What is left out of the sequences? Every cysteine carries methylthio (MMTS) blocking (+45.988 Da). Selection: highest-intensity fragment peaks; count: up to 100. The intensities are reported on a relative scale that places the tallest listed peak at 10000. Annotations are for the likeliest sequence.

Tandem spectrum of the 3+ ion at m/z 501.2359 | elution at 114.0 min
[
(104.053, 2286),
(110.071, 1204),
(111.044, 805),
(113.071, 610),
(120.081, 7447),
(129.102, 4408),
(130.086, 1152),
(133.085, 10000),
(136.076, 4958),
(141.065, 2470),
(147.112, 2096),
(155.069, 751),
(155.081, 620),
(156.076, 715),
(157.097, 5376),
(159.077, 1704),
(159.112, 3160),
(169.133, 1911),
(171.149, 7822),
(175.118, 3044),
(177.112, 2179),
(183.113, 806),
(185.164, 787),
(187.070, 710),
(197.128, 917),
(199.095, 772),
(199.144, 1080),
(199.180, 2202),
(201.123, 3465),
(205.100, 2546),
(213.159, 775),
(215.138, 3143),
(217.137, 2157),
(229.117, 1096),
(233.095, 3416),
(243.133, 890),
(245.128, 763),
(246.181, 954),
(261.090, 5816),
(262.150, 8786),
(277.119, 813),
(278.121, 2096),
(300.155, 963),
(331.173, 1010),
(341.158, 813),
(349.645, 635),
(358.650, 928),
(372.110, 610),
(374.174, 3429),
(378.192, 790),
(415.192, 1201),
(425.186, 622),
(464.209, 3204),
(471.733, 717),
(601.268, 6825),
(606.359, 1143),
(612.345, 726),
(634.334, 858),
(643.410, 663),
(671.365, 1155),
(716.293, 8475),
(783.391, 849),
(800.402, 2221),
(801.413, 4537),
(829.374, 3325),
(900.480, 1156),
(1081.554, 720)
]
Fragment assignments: y1+ +R = 175.118, y2+ +S = 262.150, y4+ +SD = 464.209, y5+ +H = 601.268, y6+ +N[Deamidated] = 716.293, y6++ = 358.650, y7+ +L = 829.374, y7++ = 415.192, y8++ +L = 471.733, b2+ +AD = 187.070, b3+ +I = 300.155, y6-H2O++ = 349.645, a2+ = 159.077, IME internal = 374.174, imm M = 104.053, imm H = 110.071
Possible sequences:
- ADIMELLN[Deamidated]HSDSR: 0.99
Cleavages seen: 9 of 12 | From protein: V-type proton ATPase subunit H (VMA13, P41807) | Location: 448-460 | Species: Saccharomyces cerevisiae | Observed mass: 1500.686 Da

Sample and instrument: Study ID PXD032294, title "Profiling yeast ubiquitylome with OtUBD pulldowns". Sample from Saccharomyces cerevisiae. The sample: material: whole cell lysate, affinity pulldown eluate; medium: YPD; time: mid-exponential phase. The digesting enzyme was trypsin. The instrument in this experiment was Q Exactive.